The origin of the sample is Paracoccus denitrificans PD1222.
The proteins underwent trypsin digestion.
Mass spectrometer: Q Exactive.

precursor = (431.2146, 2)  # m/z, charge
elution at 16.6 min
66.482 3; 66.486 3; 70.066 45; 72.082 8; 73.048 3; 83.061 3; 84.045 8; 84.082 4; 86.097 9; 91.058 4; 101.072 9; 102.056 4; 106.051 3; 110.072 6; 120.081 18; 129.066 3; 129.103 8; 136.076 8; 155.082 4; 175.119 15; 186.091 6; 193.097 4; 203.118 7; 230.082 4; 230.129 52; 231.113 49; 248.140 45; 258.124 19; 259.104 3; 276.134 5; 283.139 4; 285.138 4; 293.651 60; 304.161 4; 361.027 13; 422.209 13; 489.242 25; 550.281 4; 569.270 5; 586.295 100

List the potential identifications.
QFPGQER
Confidence: confident, 98%

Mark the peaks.
y1 (175.119), y2 (304.161), y4 (489.242), y5 (586.295), y5^2 (293.651), b2 (276.134), y5-NH3 (569.270), y5-NH3^2 (285.138), b2-H2O (258.124), a1 (101.072), a2 (248.140), parent-H2O^2 (422.209), internal PG (155.082), internal PGQ (283.139), imm(P) (70.066), imm(E-H2O) (84.045), imm(E) (102.056), imm(F) (120.081)

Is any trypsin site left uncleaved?
None present.

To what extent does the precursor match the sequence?
Expected m/z 431.2143; deviation +0.7 ppm.

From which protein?
Trigger factor (tig, A1B0F4), residues 383 to 389.